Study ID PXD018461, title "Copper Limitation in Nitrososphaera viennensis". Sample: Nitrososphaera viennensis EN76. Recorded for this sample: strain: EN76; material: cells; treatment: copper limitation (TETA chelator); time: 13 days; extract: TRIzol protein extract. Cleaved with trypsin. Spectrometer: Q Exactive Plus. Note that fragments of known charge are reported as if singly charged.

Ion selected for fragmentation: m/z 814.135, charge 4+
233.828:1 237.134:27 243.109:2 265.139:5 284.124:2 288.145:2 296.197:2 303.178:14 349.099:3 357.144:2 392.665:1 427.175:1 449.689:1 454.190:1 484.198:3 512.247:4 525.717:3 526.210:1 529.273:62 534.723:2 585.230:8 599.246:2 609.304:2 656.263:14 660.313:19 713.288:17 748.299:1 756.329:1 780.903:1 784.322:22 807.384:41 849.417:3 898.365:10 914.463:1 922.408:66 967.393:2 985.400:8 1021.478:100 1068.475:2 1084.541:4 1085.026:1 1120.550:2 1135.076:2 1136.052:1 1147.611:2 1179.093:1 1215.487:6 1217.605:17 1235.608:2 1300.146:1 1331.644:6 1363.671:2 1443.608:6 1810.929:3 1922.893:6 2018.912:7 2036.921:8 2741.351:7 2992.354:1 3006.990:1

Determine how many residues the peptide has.
29 residues.

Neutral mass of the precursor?
3252.511 Da; that is (m/z − 1.00728) times 4.

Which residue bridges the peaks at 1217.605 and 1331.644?
They sit 114.039 apart, and that matches asparagine (N) (residue mass 114.043).

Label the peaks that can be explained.
y(2) +QR at 303.18, y(4) +PE at 529.27, y(4)^2 at 265.14, y(5) +M at 660.31, y(6) +F at 807.38, y(7) +D at 922.41, y(8) +V at 1021.48, y(9) +V at 1120.55, y(10) +P at 1217.61, y(10)^2 at 609.30, y(11) +N at 1331.64, y(13)^2 +TK at 780.90, y(14)^2 +H at 849.42, y(15) +L at 1810.93, y(18)^2 +ELD at 1084.54, y(19)^2 +T at 1135.08, y(21)^2 +NS at 1235.61, b(2) +HV at 237.13, b(4) +C[Carbamidomethyl]G at 454.19, b(5) +M at 585.23, b(6) +A at 656.26, b(7) +G at 713.29, b(7)^2 at 357.14, b(8) +A at 784.32, b(8)^2 at 392.67, b(9) +N at 898.37, b(9)^2 at 449.69, b(10) +S at 985.40, b(12) +TE at 1215.49, b(14) +LD at 1443.61, b(18) at 1922.89, b(19) +N at 2036.92, y(4)-NH3 at 512.25, b(10)-H2O at 967.39, b(10)-H2O^2 at 484.20, b(11)-H2O^2 at 534.72, b(12)-H2O^2 at 599.25, b(19)-H2O at 2018.91, a(8) at 756.33, int. GAN at 243.11, int. PVV at 296.20, int. C[Carbamidomethyl]GM at 349.10

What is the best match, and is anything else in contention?
HVC[Carbamidomethyl]GMAGANSTELDLHTKNPVVDFMPEQR (0.99)

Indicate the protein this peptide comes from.
CTP synthase (pyrG, A0A060HNG8), residues 405 to 433.